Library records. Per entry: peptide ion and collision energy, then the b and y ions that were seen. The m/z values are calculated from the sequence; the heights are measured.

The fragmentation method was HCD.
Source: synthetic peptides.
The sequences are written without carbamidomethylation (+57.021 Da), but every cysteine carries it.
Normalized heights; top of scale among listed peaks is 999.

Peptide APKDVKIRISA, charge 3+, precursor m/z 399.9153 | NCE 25
    393.7634: 999 y7^2
    412.2191: 609 b4
    563.8508: 519 y10^2
    559.3562: 400 y5
    515.3244: 180 y9^2
    344.2292: 100 y6^2
    687.4512: 80 y6
    446.2722: 60 y4
    297.1921: 40 b3
    901.5466: 40 y8
    169.0972: 30 b2
    320.1949: 30 b6^2
    451.2769: 30 y8^2
    511.2875: 30 b5
    554.8455: 30 b10^2
    177.0870: 20 y2
    280.1818: 20 y5^2
    786.5196: 20 y7
    454.7874: 10 b8^2
    639.3824: 10 b6

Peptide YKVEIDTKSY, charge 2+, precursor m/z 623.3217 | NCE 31
    292.1656: 999 b2
    954.4778: 629 y8
    391.2340: 529 b3
    269.1132: 480 y2
    541.7900: 410 y9^2
    498.2558: 390 y4
    855.4094: 350 y7
    182.0812: 310 y1
    397.2082: 290 y3
    613.2828: 240 y5
    726.3668: 220 y6
    532.7848: 170 b9^2
    748.3876: 150 b6
    520.2766: 140 b4
    633.3607: 130 b5
    977.5302: 130 b8
    849.4352: 100 b7
    317.1840: 60 b5^2
    1082.5729: 40 y9
    489.2687: 20 b8^2
    1064.5623: 20 b9

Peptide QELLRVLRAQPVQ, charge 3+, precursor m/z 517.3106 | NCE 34
    147.0764: 999 y1
    604.3671: 728 b10^2
    702.4277: 257 b12^2
    646.9117: 243 y11^2
    590.3697: 228 y10^2
    711.4330: 128 y12^2
    652.8935: 114 b11^2
    540.3378: 100 b9^2
    343.1976: 86 y3
    258.1085: 43 b2
    504.8193: 43 b8^2
    246.1448: 29 y2
    371.1925: 14 b3
    533.8276: 14 y9^2

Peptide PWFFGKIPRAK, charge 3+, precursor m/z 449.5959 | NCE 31
    471.3038: 999 y4
    625.3638: 290 y10^2
    284.1393: 220 b2
    532.3242: 210 y9^2
    584.3879: 200 y5
    458.7900: 160 y8^2
    147.1128: 140 y1
    431.2078: 120 b3
    769.5043: 110 y7
    763.3926: 90 b6
    916.5727: 90 y8
    236.1555: 80 y4^2
    438.7420: 70 b7^2
    635.2977: 60 b5
    385.2558: 50 y7^2
    578.2762: 50 b4
    292.6976: 40 y5^2
    356.7451: 30 y6^2
    382.2000: 30 b6^2
    712.4828: 30 y6
    218.1499: 20 y2

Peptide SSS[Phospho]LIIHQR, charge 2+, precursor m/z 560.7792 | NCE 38
    553.3205: 999 y4
    440.2365: 639 y3
    666.4045: 549 y5
    779.4886: 300 y6
    303.1775: 230 y2
    175.1190: 200 y1
    175.0713: 80 b2
    277.1639: 80 y4^2
    333.7059: 60 y5^2
    342.0697: 40 b3
    390.2480: 40 y6^2

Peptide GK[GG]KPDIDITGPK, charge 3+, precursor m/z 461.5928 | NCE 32
    630.3457: 999 y6
    402.2347: 759 y4
    955.5095: 759 y9
    515.3188: 470 y5
    542.3058: 440 y10^2
    301.1870: 330 y3
    743.4298: 240 y7
    244.1656: 210 y2
    478.2584: 140 y9^2
    858.4567: 130 y8
    640.3413: 120 b5
    663.3748: 120 y11^2
    868.4523: 70 b7
    1083.6045: 70 y10
    147.1128: 50 y1
    300.1666: 50 b2
    320.6743: 30 b5^2
    434.7298: 30 b7^2
    541.7957: 30 b9^2
    201.6210: 20 y4^2
    258.1630: 20 y5^2
    372.2185: 20 y7^2
    428.2616: 20 b3
    753.4254: 20 b6
    315.6765: 10 y6^2
    377.2163: 10 b6^2
    491.2718: 10 b8^2

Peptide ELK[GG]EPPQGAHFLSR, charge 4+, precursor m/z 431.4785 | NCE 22
    506.7698: 999 y9^2
    370.5332: 659 y10^3
    555.2961: 609 y10^2
    394.2141: 230 y7^2
    458.2434: 150 y8^2
    494.2600: 130 y12^3
    450.2263: 110 b11^3
    338.1823: 80 y9^3
    522.3035: 60 y4
    614.3144: 50 b4
    787.4210: 50 y7
    330.1848: 30 y5^2
    375.2350: 30 y3
    531.9547: 30 y13^3
    243.1339: 20 b2
    262.1510: 20 y2
    485.2718: 20 b3
    659.3624: 20 y5
    175.1190: 10 y1
    356.1872: 10 b5^2
    619.8174: 10 y11^2

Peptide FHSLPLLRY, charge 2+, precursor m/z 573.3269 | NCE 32
    861.5193: 999 y7
    285.1346: 699 b2
    661.4032: 470 y5
    499.7927: 260 y8^2
    774.4872: 210 y6
    372.1666: 150 b3
    338.1823: 30 y2
    482.7900: 30 b8^2
    451.2664: 20 y3
    485.2507: 20 b4
    182.0812: 10 y1
    998.5782: 10 y8